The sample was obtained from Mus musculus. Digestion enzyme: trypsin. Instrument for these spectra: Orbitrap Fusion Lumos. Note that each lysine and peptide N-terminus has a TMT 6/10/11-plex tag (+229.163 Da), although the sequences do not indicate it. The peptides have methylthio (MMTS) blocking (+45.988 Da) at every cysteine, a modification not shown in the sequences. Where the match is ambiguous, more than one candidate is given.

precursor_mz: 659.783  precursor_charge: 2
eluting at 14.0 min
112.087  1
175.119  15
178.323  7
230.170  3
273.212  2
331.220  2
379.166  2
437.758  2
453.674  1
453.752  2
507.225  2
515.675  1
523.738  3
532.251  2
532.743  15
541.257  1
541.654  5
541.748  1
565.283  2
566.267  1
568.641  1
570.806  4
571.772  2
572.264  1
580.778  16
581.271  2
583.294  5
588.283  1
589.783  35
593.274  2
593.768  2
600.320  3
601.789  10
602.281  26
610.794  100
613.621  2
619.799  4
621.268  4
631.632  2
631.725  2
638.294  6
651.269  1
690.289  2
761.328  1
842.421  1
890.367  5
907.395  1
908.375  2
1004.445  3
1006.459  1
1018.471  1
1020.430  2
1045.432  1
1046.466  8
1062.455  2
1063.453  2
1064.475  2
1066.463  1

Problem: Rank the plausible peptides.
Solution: CQNS[Phospho]AERR
Probability correct: 0.99
Other candidates: none

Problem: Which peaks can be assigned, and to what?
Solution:
ion	m/z
immonium R-NH3	112.087
y1	175.119
intact tag	230.170
y2	331.220
b1	379.166
b2	507.225
b7-H3PO4^2	523.738
a3	593.274
y5-H3PO4	600.320
precursor-H3PO4^2	610.794
b3	621.268
precursor-NH3^2	651.269
b4-H3PO4	690.289
b5-H3PO4	761.328
y7-H3PO4	842.421
b6-H3PO4	890.367
b7-H3PO4	1046.466

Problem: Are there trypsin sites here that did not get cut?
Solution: 1 (after R7).

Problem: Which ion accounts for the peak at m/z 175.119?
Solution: Peak at m/z 175.119, assigned y1: the last residue (R), charge 1+.

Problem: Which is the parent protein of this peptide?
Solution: Pre-mRNA-splicing factor CWC22 homolog (Cwc22, Q8C5N3), residues 871 to 878.